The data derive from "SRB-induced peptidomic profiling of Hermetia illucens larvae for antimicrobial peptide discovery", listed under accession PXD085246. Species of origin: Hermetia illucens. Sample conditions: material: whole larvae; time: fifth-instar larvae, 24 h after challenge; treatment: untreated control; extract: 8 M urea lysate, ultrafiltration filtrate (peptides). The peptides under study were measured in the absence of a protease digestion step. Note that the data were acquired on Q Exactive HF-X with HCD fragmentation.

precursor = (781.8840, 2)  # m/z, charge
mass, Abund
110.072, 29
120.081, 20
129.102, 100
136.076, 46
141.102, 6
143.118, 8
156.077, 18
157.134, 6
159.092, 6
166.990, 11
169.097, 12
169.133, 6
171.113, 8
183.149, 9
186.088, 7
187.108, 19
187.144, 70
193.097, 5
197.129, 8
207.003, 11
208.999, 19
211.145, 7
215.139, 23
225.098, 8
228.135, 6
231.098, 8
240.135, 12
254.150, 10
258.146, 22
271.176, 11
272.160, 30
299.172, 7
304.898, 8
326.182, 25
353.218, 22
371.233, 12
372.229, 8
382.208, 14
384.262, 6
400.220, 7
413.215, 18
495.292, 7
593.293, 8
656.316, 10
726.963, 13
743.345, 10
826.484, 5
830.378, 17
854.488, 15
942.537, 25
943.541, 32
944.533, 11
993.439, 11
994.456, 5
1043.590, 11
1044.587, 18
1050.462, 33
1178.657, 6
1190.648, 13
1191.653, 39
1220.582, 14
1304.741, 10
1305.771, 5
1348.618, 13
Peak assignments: 326.182 [y3]; 413.215 [y4]; 656.316 [y6]; 743.345 [y7]; 830.378 [y8]; 993.439 [y9]; 1050.462 [y10]; 1220.582 [y12]; 1348.618 [y14]; 215.139 [b2]; 272.160 [b3]; 400.220 [b5]; 171.113 [y2-H2O]; 197.129 [b2-H2O]; 254.150 [b3-H2O]; 382.208 [b5-H2O]; 495.292 [b6-H2O]; 187.144 [a2]; 186.088 [internal-GAG]; 228.135 [internal-GLG]; 299.172 [internal-LGAG]; 110.072 [imm H]; 136.076 [imm Y]; 159.092 [imm W]
Proposed peptide: TLGAGLGYSSGWSHGL (confidence 0.99)
Elemental formula: C70H103N19O22 | Calculated monoisotopic mass: 1561.7525 Da | Error: +0.6 ppm | Intensity explained: 42% | Bonds covered: 11 of 15 | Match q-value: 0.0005 | From protein: Uncharacterized protein (HERILL_LOCUS8684, A0A7R8URU7) | Protein's organism: Hermetia illucens | Stretches of unproven order: T1-L2, G11-W12, H14-L16